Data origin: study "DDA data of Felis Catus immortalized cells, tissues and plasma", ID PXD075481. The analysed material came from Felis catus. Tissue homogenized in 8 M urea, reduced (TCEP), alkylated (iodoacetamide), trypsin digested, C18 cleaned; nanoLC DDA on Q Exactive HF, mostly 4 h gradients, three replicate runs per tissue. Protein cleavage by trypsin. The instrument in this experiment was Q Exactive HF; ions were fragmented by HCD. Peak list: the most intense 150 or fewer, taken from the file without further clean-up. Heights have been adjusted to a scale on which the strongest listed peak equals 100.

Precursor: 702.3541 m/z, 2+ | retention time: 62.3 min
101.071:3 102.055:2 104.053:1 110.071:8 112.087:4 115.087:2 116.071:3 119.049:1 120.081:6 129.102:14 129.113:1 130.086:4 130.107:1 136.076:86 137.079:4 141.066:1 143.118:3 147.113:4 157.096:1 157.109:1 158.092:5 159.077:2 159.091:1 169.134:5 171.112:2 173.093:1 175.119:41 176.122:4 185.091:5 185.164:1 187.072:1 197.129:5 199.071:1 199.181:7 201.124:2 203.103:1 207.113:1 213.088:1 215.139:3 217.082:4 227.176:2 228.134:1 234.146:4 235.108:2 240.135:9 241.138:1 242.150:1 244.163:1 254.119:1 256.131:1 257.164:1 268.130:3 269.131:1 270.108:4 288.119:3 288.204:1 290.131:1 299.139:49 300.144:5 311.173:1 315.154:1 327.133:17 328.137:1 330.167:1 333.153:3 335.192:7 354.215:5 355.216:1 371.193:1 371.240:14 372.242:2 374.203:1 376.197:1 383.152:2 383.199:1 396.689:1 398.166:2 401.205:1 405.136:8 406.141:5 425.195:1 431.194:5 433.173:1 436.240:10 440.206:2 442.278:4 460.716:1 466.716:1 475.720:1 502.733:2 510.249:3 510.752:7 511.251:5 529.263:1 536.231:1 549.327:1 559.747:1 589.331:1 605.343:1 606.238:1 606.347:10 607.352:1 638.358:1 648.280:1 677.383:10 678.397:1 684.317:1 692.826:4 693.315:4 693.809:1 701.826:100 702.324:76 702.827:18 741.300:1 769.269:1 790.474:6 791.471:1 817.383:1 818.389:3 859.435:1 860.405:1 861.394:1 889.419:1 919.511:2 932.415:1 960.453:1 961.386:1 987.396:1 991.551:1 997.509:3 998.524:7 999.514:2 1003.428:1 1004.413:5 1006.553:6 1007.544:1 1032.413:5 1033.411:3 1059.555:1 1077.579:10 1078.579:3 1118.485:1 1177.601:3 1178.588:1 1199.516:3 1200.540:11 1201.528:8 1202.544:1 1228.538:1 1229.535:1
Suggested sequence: YYASEIAGLTTSK
Estimated probability: 0.99
Formula: C63H98N14O22
Theoretical neutral mass: 1402.6980 Da
Intensity explained: 38%
Bonds covered: 11 of 12
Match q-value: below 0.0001
From protein: Short/branched chain specific acyl-CoA dehydrogenase, mitochondrial (ACADSB, A0ABI7X857)
Species: Felis catus
Fragment annotation: 102.055 imm. E | 129.102 y1-H2O | 130.086 y1-NH3 | 130.107 y1-H2O M+1 | 136.076 imm. Y | 137.079 imm. Y M+1 | 141.066 internal-AS-H2O | 143.118 internal-GL-CO | 147.113 y1 | 159.077 internal-AS | 171.112 internal-GL | 185.091 internal-TT-H2O | 197.129 internal-LT-H2O | 199.071 internal-SE-H2O | 203.103 internal-TT | 207.113 internal-YA-CO | 215.139 internal-LT | 217.082 internal-SE | 234.146 y2 | 235.108 internal-YA | 242.150 internal-IAG | 270.108 internal-ASE-H2O | 288.119 internal-ASE | 299.139 a2 | 300.144 a2 M+1 | 327.133 b2 | 328.137 b2 M+1 | 330.167 internal-SEI | 335.192 y3 | 371.193 internal-EIAG | 398.166 b3 | 401.205 internal-ASEI | 436.240 y4 | 549.327 y5 | 606.347 y6 | 607.352 y6 M+1 | 677.383 y7 | 790.474 y8 | 791.471 y8 M+1 | 919.511 y9 | 1006.553 y10 | 1077.579 y11 | 1078.579 y11 M+1